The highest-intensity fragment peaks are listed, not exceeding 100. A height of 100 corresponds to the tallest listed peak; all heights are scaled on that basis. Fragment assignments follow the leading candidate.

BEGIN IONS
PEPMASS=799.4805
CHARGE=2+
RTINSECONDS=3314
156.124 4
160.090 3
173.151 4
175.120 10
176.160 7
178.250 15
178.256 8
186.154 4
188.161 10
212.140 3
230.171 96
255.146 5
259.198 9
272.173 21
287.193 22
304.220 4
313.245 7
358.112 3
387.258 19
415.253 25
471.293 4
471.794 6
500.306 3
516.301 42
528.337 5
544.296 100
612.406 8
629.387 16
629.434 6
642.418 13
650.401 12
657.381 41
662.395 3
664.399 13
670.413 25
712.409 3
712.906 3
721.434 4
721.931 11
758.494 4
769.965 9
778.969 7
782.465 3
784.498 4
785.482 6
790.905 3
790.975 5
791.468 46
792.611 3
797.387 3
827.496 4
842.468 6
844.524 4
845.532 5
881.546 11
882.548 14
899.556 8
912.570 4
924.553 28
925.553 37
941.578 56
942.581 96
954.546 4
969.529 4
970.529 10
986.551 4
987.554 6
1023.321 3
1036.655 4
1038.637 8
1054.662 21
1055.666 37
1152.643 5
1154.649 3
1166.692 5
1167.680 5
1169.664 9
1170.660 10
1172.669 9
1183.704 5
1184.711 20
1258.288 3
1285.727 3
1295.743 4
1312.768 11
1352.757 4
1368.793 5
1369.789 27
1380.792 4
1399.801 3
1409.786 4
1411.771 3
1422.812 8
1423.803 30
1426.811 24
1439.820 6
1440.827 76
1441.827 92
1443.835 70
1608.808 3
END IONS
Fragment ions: [(175.120, "y1 +R"), (272.173, "y2 +P"), (629.434, "y3 +K(tmt)"), (844.524, "y5 +SQ"), (941.578, "y6 +P"), (471.293, "y6^2"), (1054.662, "y7 +I"), (1183.704, "y8 +E"), (287.193, "b1 +(tmt)-G"), (415.253, "b2 +Q"), (544.296, "b3 +E"), (657.381, "b4 +I"), (969.529, "b7 +PSQ"), (255.146, "y2-NH3"), (612.406, "y3-NH3"), (827.496, "y5-NH3"), (924.553, "y6-NH3"), (1036.655, "y7-H2O"), (259.198, "a1"), (387.258, "a2"), (516.301, "a3"), (629.387, "a4"), (670.413, "internal PSQK(tmt)"), (230.171, "cleaved tag")]
Interpretation: (tmt)-GQEIPSQK(tmt)PR, confident
Elemental formula: C64[13C]8H122N18[15N]2O20
Theoretical neutral mass: 1596.9353 Da
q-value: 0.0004
Source protein: Flagellar Assembly Protein A N-terminal region domain-containing protein (Dhaf_4099, B8FTL6)
Residues: 236-245
Taxon: Desulfitobacterium hafniense
Precursor neutral mass: 1596.946 Da
Order not fixed by the main ion series: S6-Q7

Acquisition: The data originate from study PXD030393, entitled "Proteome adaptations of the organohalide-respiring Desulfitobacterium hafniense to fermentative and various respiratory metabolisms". Material from Desulfitobacterium hafniense DCB-2 was analysed. Digestion was done with trypsin. Data were collected with HCD fragmentation on Orbitrap Fusion Lumos.